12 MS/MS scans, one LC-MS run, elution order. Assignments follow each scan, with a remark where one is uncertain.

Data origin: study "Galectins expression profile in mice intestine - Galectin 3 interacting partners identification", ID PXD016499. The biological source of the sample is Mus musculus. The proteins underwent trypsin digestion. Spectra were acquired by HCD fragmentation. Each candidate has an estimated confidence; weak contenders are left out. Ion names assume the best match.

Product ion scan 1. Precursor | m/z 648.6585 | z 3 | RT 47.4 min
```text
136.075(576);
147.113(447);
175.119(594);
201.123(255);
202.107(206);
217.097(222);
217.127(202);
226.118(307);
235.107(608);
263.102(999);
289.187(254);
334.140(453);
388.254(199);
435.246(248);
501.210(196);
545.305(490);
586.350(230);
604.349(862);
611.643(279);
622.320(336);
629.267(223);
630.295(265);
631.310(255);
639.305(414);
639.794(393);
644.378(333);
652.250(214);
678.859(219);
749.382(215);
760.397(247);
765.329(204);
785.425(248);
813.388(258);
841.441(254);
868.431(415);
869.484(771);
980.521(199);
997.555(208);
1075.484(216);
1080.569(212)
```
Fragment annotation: 147.113 y1, 545.305 y5, 644.378 y6, 869.484 y8, 435.246 y8 2+, 997.555 y9, 749.382 y13 2+, 841.441 y15 2+, 263.102 b2, 334.140 b3, 1075.484 b9, 980.521 y9-NH3, 235.107 a2, 501.210 internal TM(+31.99)HV
Likeliest peptide: FDALTM(+31.99)HVQPQVAAQQK
Assignment confidence: 0.85
Alternatives: -
Monoisotopic mass: 1942.9571 Da
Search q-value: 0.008
Observed mass: 1942.954 Da
Order taken from the database: F1-D2, T5-V8, P10-Q11, A13-Q16

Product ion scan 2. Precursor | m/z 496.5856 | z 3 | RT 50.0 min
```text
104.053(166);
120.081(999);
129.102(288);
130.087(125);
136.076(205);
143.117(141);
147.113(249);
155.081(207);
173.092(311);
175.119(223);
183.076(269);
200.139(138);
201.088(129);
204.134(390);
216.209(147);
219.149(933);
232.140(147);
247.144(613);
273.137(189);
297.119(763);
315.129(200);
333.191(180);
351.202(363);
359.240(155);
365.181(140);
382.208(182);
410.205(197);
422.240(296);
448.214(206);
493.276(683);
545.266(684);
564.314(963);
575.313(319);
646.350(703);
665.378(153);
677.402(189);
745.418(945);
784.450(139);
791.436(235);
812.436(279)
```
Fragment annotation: 175.119 y1, 232.140 y2, 448.214 y4, 545.266 y5, 273.137 y5 2+, 665.378 b6, 333.191 b6 2+, 812.436 b7, 784.450 a7, 104.053 imm(M), 120.081 imm(F)
Likeliest peptide: (+26.02)-LSNRPAFMPSEGR
Assignment confidence: 0.80
Alternatives: -
Observed mass: 1486.735 Da

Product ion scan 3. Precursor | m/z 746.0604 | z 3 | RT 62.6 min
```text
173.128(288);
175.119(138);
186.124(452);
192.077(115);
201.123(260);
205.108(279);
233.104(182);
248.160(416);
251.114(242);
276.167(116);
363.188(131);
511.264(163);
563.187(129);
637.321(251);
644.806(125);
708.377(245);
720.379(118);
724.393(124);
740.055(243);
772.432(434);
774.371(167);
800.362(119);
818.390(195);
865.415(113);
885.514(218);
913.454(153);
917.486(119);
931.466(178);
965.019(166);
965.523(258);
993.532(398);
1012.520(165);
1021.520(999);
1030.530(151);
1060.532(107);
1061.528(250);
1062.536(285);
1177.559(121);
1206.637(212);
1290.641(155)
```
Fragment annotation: 248.160 y2, 363.188 y3, 724.393 y6, 1021.520 y9, 511.264 y9 2+, 1206.637 y11, 965.019 y19 2+, 993.532 y20 2+, 708.377 y21 3+, 251.114 b2, 931.466 b10, 1030.530 b11, 233.104 b2-H2O, 800.362 b9-H2O, 913.454 b10-H2O, 1012.520 b11-H2O, 740.055 parent-H2O 3+, 186.124 internal GK, 965.523 y19 2+ M+1
Likeliest peptide: (+42.01)-AHGPGLEGGLVGKPAEFTIDTK
Assignment confidence: 0.25
Alternatives: -
Observed mass: 2235.159 Da

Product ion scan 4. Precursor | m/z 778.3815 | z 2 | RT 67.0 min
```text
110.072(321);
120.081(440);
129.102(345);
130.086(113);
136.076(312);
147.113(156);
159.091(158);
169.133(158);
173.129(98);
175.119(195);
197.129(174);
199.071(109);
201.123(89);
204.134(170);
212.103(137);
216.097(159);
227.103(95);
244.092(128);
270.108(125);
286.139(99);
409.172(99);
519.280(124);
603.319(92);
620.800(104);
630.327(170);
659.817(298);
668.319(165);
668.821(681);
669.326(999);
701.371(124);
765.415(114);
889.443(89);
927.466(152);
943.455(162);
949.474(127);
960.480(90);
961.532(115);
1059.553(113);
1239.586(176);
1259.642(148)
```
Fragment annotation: 175.119 y1, 701.371 y6, 927.466 y8, 620.800 y11 2+, 669.326 y12 2+, 120.081 imm(F), 159.091 imm(W)
Likeliest peptide: FAPP(+15.99)EAPEPWSGVR
Assignment confidence: 0.25
Alternatives: FAPPEAP(+15.99)EPWSGVR (confidence 0.10)
Localization is not certain.
Observed mass: 1554.748 Da

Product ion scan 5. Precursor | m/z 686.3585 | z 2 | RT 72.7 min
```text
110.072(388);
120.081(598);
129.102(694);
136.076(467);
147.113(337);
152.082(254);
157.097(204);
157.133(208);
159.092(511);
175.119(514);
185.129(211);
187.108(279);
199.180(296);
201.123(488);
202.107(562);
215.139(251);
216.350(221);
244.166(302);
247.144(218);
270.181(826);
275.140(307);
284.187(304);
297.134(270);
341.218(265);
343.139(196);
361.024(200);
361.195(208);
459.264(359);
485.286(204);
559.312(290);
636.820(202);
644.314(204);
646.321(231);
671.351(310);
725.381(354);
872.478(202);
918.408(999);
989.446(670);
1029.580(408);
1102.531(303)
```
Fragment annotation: no assignments
Likeliest peptide: no reliable match
Observed mass: 1370.702 Da

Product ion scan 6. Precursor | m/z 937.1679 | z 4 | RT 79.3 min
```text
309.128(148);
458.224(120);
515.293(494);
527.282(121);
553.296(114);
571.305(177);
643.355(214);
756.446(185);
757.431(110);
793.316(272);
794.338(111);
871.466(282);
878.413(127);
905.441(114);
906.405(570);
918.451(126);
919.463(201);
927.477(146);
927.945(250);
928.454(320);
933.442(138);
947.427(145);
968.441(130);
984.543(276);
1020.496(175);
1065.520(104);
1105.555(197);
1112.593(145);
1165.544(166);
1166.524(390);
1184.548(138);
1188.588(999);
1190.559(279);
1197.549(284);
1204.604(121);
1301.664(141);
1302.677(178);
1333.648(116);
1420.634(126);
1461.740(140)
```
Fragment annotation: 515.293 y5, 643.355 y6, 756.446 y7, 871.466 y8, 984.543 y9, 1112.593 y10, 968.441 y16 2+, 1197.549 y20 2+, 1420.634 y23 2+, 947.427 y23 3+, 1184.548 y30 3+, 309.128 b3, 793.316 b8, 906.405 b9, 1166.524 b11, 1165.544 y20-CH4SO 2+, 878.413 a9
Likeliest peptide: HGNPNSEGLPYWPVM(+15.99)DHDEQYLQLDIQPSVGR, carrying a calcium ion in place of two protons (+37.947 Da) at an undetermined site
Assignment confidence: 0.30
Alternatives: -
Observed mass: 3744.642 Da

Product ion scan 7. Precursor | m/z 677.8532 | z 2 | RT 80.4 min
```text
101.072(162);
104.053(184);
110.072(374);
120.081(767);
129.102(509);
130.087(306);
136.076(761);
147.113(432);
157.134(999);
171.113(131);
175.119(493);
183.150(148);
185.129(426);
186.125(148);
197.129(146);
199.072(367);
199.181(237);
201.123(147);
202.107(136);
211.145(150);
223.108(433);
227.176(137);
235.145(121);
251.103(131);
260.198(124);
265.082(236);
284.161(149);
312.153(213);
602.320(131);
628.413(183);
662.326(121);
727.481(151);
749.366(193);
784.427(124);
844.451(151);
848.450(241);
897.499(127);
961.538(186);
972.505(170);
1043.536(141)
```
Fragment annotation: 175.119 y1, 602.320 y5, 844.451 y7, 972.505 y8, 1043.536 y9, 199.072 b2, 312.153 b3, 284.161 a3, 101.072 imm(Q)
Likeliest peptide: (+26.02)-DGLAQELANEIR
Assignment confidence: 0.75
Alternatives: -
Observed mass: 1353.692 Da

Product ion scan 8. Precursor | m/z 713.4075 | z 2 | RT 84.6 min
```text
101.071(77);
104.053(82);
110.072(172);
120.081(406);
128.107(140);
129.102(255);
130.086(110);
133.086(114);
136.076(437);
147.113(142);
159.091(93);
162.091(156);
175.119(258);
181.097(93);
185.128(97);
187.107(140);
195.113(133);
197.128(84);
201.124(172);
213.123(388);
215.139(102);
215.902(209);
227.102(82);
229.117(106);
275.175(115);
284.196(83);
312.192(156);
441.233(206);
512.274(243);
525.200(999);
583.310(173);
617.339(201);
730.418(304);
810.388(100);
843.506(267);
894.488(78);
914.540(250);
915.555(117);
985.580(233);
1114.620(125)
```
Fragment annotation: 175.119 y1, 617.339 y5, 730.418 y6, 843.506 y7, 914.540 y8, 985.580 y9, 1114.620 y10, 213.123 b2, 312.192 b3, 441.233 b4, 512.274 b5, 583.310 b6, 195.113 b2-H2O, 128.107 a1, 185.128 a2, 284.196 a3, 201.124 internal VE-CO, 229.117 internal VE
Likeliest peptide: (+42.01)-LGVEAALINTNLR
Assignment confidence: 0.90
Alternatives: -
Monoisotopic mass: 1424.7987 Da
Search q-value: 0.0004
Observed mass: 1424.800 Da
Order taken from the database: L1-G2, N9-L12

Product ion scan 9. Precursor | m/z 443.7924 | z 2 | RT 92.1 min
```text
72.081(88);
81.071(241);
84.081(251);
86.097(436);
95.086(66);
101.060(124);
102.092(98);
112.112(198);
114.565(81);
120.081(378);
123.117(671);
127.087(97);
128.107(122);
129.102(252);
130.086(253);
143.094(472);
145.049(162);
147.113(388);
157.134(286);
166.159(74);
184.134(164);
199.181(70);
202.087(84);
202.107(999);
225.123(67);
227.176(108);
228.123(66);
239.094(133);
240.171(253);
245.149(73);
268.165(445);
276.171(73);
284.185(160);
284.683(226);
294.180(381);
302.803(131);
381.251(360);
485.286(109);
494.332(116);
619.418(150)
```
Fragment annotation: 147.113 y1, 294.180 y2, 619.418 y5, 268.165 b2, 381.251 b3, 494.332 b4, 129.102 y1-H2O, 130.086 y1-NH3, 276.171 y2-H2O, 112.112 a1, 240.171 a2, 72.081 imm(V), 84.081 imm(K-NH3), 86.097 imm(L/I), 120.081 imm(F)
Likeliest peptide: (+26.02)-IQLLVFK
Assignment confidence: 0.90
Alternatives: -
Monoisotopic mass: 885.5688 Da
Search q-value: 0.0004
Observed mass: 885.570 Da
Order taken from the database: I1-Q2

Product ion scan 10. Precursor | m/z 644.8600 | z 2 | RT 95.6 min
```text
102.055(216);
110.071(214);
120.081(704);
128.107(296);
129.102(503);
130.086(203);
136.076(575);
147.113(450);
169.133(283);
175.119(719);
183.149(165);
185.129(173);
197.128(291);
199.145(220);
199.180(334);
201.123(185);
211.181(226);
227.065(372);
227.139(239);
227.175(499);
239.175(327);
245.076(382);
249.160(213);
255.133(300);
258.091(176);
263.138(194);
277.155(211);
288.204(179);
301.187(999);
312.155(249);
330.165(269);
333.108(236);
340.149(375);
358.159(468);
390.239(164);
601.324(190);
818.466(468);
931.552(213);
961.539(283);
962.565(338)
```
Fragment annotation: 147.113 y1, 301.187 y3, 818.466 y7, 931.552 y8, 245.076 b2, 358.159 b3, 129.102 y1-H2O, 130.086 y1-NH3, 227.065 b2-H2O, 340.149 b3-H2O, 330.165 a3, 390.239 internal LIY, 136.076 imm(Y)
Likeliest peptide: (+42.01)-DSLIYLLQPGK
Assignment confidence: 0.85
Alternatives: -
Monoisotopic mass: 1287.7075 Da
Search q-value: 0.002
Observed mass: 1287.705 Da
Order taken from the database: D1-S2, Y5-Q8, P9-G10

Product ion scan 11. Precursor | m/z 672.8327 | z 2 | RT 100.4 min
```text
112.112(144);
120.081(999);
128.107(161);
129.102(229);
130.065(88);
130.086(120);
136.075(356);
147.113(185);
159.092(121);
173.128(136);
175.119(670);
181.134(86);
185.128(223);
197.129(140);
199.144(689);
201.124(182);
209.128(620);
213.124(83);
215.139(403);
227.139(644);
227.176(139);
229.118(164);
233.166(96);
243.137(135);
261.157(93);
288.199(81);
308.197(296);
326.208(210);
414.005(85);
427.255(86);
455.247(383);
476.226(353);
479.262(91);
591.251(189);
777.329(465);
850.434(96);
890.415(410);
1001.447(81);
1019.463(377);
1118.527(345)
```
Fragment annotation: 175.119 y1, 476.226 y3, 591.251 y4, 777.329 y5, 890.415 y6, 1019.463 y7, 1118.527 y8, 227.139 b2, 326.208 b3, 455.247 b4, 1001.447 y7-H2O, 209.128 b2-H2O, 308.197 b3-H2O, 112.112 a1, 199.144 a2, 427.255 a4, 201.124 internal VE-CO, 229.118 internal VE, 159.092 imm(W)
Likeliest peptide: (+26.02)-LSVEIWDWDR
Assignment confidence: 0.90
Alternatives: -
Monoisotopic mass: 1343.6510 Da
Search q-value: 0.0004
Observed mass: 1343.651 Da
Order taken from the database: L1-S2, W8-D9

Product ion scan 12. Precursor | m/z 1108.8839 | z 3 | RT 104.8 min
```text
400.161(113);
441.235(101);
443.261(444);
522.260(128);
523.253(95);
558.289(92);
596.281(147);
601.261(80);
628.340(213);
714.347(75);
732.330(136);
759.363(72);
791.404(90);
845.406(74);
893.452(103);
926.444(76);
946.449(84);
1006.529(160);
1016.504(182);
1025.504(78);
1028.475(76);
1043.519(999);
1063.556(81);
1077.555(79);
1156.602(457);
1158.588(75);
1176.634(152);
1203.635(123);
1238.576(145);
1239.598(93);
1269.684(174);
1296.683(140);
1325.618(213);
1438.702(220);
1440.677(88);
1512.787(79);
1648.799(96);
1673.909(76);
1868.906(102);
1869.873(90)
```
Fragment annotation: no assignments
Likeliest peptide: unidentified
Observed mass: 3323.630 Da